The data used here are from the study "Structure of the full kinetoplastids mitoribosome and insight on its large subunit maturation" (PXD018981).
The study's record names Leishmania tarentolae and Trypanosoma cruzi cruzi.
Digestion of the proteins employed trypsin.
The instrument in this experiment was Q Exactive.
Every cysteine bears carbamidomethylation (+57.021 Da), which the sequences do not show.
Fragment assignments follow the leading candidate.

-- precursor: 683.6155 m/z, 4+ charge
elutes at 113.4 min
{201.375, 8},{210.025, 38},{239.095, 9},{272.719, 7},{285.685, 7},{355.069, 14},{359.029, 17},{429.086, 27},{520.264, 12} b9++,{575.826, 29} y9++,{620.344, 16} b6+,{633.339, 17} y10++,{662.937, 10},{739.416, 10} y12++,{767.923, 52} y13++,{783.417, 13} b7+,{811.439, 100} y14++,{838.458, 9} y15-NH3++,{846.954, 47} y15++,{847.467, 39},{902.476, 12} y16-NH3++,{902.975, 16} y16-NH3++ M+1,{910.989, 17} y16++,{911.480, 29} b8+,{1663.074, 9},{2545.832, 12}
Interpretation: LAQHGLYQQASGIVDELHQQRALR
Est. probability: 90%
Mods: none; Molecular formula: C118H191N39O36; Monoisotopic mass: 2730.4314 Da; Explained intensity: 66%; Cleavages seen: 9 of 23; Observed mass: 2730.433 Da; Residues the ladder does not order: L1-L6, I13-V14, E16-R24